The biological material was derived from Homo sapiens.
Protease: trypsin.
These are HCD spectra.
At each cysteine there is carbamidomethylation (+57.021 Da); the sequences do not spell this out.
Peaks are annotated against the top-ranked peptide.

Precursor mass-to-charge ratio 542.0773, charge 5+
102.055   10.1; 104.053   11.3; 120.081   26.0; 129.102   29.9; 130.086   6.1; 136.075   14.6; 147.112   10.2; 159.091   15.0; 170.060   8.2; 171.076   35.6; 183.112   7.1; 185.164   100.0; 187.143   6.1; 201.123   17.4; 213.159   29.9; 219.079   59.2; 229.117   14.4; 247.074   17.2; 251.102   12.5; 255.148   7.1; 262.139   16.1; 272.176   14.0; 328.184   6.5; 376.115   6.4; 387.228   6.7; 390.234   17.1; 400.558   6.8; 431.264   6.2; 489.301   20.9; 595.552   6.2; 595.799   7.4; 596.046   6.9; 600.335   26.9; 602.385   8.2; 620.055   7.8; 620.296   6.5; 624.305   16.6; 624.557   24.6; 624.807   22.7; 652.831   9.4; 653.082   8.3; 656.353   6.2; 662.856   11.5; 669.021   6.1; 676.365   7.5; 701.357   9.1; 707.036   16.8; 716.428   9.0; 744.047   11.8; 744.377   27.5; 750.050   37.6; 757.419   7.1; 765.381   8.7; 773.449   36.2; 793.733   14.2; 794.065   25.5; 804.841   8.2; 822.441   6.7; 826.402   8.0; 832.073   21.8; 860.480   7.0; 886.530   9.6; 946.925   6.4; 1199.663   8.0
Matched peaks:
E immonium 102.055
M immonium 104.053
F immonium 120.081
y(1)-H2O 129.102
y(1)-NH3 130.086
y(1) 147.112
a(2) 185.164
int. LD-CO 201.123
b(2) 213.159
int. DM-CO 219.079
int. LD 229.117
int. DM 247.074
y(2) 262.139
b(3) 328.184
int. DME 376.115
y(7)^2 387.228
y(3) 390.234
y(11)^3 400.558
y(4) 489.301
y(11)^2 600.335
y(5) 602.385
y(18)^3 669.021
y(19)^3 707.036
y(6) 716.428
y(20)^3 750.050
y(14)^2 757.419
y(7) 773.449
y(21)^3 793.733
y(21)^3+i 794.065
y(22)^3 832.073
y(8) 886.530
y(11) 1199.663
Leading candidate: VLDMENSFKEGKEPSEIGNLVKDK
Certainty: very strong
Modified residues: none; Monoisotopic mass: 2705.3582 Da; Error: -3.0 ppm; Bonds covered: 15 of 23; Observed mass: 2705.350 Da; Order taken from the database: V1-L2, S7-E10, G11-E13, P14-E16